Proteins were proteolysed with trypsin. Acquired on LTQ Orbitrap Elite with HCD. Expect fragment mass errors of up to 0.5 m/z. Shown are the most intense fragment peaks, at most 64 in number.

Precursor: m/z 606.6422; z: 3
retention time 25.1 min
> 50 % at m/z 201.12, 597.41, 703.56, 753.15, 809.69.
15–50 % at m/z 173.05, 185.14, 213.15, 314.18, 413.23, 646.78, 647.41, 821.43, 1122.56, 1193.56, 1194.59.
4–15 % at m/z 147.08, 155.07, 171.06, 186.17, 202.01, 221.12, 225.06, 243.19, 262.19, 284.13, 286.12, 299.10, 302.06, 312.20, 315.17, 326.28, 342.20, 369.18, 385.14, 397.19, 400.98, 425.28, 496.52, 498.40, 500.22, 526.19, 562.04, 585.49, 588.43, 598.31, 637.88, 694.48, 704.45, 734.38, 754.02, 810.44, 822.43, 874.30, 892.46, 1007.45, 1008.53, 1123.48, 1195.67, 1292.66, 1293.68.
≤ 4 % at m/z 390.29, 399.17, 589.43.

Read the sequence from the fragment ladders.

Neutral precursor mass: 1816.905 Da, from m/z 606.6422 at charge 3+.

In the y series, reading runs from the C-terminus and begins at water plus a proton (19.018):
y1 147.08: +128.06 = K/Q
y2 262.19: +115.11 = D
y3 390.29: +128.10 = K/Q
y 734.38: +344.09 = an open gap
y 821.43: +87.05 = S
y 892.46: +71.03 = A
y 1007.45: +114.99 = D
y 1122.56: +115.11 = D
y 1193.56: +71.00 = A
y 1292.66: +99.10 = V
Mass difference, last y ion to MH+: 525.25 = an open gap

b ladder, starting at 1.007 for a proton, read from the N-terminus:
b2 201.12: +200.11 = a gap that could be A + E, or C + P, or L/I + S, or T + V
b3 314.18: +113.06 = L/I
b4 413.23: +99.05 = V

b 413.23 plus y 1292.66 differs from the neutral mass plus two protons by 113.03 = L/I

These singly charged ions give only part of the sequence: <gap 200.11>LVLVADDAS<gap 344.09>(K/Q)D(K/Q). I and L are not distinguished.

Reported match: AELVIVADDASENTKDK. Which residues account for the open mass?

200.11: AE, 200.080 by calculation
344.09: ENT, 344.133 by calculation
Total: 1816.905 Da calculated, 1816.905 Da from the precursor.

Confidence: 0.99
Peaks accounted for:
y1	147.08
a2	173.05
b2	201.12
y2	262.19
a3	286.12
b3	314.18
y3	390.29
b4	413.23
a5	498.40
y10 2+	562.04
y11-H2O 2+ or y5-NH3	588.43
y11 2+	597.41
y12-H2O 2+	637.88
y12 2+	646.78
y13-H2O 2+	694.48
y13 2+	703.56
y6	734.38
y14 2+	753.15
y15 2+	809.69
y7	821.43
y7 13C	822.43
y8	892.46
y9	1007.45
y9 13C	1008.53
y10	1122.56
y10 13C	1123.48
y11	1193.56
y11 13C	1194.59
y12	1292.66
y12 13C	1293.68